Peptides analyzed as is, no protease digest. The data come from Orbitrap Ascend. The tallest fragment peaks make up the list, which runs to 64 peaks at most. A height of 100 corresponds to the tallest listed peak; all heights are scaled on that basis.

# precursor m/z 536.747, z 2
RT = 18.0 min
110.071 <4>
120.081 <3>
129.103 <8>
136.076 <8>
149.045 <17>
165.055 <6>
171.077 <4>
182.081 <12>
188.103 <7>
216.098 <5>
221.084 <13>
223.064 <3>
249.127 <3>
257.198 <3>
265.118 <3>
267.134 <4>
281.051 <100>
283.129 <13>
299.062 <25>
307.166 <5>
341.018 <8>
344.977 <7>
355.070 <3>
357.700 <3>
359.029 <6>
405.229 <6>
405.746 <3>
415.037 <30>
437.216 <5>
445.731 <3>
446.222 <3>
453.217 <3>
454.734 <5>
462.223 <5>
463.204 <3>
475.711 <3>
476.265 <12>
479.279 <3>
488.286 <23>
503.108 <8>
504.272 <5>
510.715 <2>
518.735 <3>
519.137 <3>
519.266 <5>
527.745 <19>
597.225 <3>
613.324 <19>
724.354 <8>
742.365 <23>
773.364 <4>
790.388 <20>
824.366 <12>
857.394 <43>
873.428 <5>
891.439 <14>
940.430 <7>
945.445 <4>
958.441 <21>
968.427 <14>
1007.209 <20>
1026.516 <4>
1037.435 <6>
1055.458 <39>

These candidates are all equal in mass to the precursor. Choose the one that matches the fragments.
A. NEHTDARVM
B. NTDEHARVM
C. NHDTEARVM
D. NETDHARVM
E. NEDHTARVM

It's B: NTDEHARVM. Totals of matched b and y ions: 7 for A, 12 for B, 7 for C, 9 for D and 7 for E.

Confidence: very high
Assignments: 249.13 y2, 405.23 y3, 476.27 y4, 613.32 y5, 307.17 y5++, 742.37 y6, 857.39 y7, 958.44 y8, 216.10 b2, 597.23 b5, 824.37 b7, 462.22 b8++, 724.35 y6-H2O, 940.43 y8-H2O, 453.22 b8-H2O++, 188.10 a2, 527.75 precursor-H2O++, 110.07 imm. H